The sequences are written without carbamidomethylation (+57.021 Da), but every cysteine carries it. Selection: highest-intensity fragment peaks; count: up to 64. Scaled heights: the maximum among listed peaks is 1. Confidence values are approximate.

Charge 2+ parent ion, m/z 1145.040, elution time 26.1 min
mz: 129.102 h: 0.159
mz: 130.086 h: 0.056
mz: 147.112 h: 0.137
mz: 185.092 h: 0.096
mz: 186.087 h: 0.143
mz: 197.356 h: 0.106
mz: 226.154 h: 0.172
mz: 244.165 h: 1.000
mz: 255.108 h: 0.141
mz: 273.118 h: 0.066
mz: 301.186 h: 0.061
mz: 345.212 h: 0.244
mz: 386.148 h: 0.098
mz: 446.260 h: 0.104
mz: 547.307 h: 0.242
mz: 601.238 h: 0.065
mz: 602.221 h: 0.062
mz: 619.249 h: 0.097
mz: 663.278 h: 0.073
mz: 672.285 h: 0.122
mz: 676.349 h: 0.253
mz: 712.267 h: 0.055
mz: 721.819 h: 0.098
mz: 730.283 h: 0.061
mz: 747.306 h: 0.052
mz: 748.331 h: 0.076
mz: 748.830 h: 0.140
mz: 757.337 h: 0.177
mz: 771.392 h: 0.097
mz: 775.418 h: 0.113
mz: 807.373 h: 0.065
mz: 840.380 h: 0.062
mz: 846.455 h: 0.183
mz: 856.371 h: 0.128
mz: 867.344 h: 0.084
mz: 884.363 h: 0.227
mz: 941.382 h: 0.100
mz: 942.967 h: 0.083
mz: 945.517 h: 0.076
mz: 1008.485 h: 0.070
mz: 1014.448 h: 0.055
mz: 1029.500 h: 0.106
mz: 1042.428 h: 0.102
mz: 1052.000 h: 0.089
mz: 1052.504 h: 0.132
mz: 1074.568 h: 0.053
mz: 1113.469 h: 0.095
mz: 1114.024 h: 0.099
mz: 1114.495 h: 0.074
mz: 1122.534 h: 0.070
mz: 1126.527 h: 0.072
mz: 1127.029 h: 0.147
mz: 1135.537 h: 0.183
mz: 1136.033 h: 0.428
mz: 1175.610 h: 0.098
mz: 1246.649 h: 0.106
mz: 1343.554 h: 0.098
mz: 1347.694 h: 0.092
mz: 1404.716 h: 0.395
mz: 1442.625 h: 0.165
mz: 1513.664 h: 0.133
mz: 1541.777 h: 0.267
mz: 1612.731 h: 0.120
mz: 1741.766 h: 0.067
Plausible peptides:
1. NASMNTQHGTATEVAVETTTPK as its M+1 isotope | good, 90%
Modified residues: none | Calculated monoisotopic mass: 2287.0750 Da | Protein's organism: Homo sapiens
What each peak is: 147.112 y1; 244.165 y2; 345.212 y3; 446.260 y4; 547.307 y5; 676.349 y6; 775.418 y7; 846.455 y8; 945.517 y9; 1074.568 y10; 1175.610 y11; 1246.649 y12; 1347.694 y13; 1404.716 y14; 1541.777 y15; 771.392 y15^2; 942.967 y18^2; 1008.485 y19^2; 1052.000 y20^2; 186.087 b2; 273.118 b3; 619.249 b6; 747.306 b7; 884.363 b8; 941.382 b9; 1042.428 b10; 1113.469 b11; 1343.554 b13; 672.285 b13^2; 1442.625 b14; 721.819 b14^2; 1513.664 b15; 757.337 b15^2; 1612.731 b16; 1741.766 b17; 129.102 y1-H2O; 130.086 y1-NH3; 226.154 y2-H2O; 255.108 b3-H2O; 386.148 b4-H2O; 601.238 b6-H2O; 602.221 b6-NH3; 730.283 b7-NH3; 867.344 b8-NH3; 663.278 b13-H2O^2; 748.331 b15-H2O^2; 748.830 b15-NH3^2; 1014.448 b20-NH3^2; 856.371 a8; 1135.537 prec-H2O^2; 1136.033 prec-NH3^2; 1052.504 y20^2+i

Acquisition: Derived from Homo sapiens. Sample conditions: strain: HEK293; material: cells; extract: total proteome; method: SILAC labelling; fraction: 01. Protein digestion was performed with trypsin. Which fragmentation method? HCD.